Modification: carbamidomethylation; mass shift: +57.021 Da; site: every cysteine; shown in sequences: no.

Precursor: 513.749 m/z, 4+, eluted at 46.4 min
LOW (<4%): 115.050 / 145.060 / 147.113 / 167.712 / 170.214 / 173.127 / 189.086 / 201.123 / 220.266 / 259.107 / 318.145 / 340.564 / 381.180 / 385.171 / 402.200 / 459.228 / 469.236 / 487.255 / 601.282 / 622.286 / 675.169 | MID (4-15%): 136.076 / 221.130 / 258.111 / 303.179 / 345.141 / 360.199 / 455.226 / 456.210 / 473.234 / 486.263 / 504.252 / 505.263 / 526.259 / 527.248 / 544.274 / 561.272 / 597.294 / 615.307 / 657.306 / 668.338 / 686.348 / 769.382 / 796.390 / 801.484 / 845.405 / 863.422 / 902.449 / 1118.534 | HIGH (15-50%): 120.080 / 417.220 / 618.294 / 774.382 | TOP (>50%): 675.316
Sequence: QTTAAAAATFSEQVGGGSGGAGR (secure)
Modifications: none; Calculated mass: 2050.9668 Da; Explained intensity: 78%; Backbone bonds with an ion: 15 of 22; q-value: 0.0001; Protein: Synapsin-1 (Syn1, P09951); Organism: Rattus norvegicus; Precursor neutral mass: 2050.967 Da; Order not fixed by the main ion series: Q1-A4, T9-F10, S11-E12, A21-R23
Peak assignments: 115.05: int GG | 120.08: immonium F | 145.06: int GS | 258.11: int EQ | 303.18: y3 | 345.14: int SEQ | 360.20: y4 | 385.17: b4-17 | 402.20: b4 | 417.22: y5 | 455.23: b5-18 | 456.21: b5-17 | 473.23: b5 | 504.25: y6 | 526.26: b6-18 | 527.25: b6-17 | 544.27: b6 | 561.27: y7 | 597.29: b7-18 | 615.31: b7 | 618.29: y8 | 657.31: y9-18 | 668.34: b8-18 | 675.32: y9 | 686.35: b8 | 769.38: b9-18 | 774.38: y10 | 902.45: y11 | 1118.53: y13

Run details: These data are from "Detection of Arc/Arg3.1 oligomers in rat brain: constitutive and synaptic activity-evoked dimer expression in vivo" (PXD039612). Organism: Rattus norvegicus. Proteins were proteolysed with trypsin. Data were collected with HCD fragmentation on Orbitrap Exploris 480.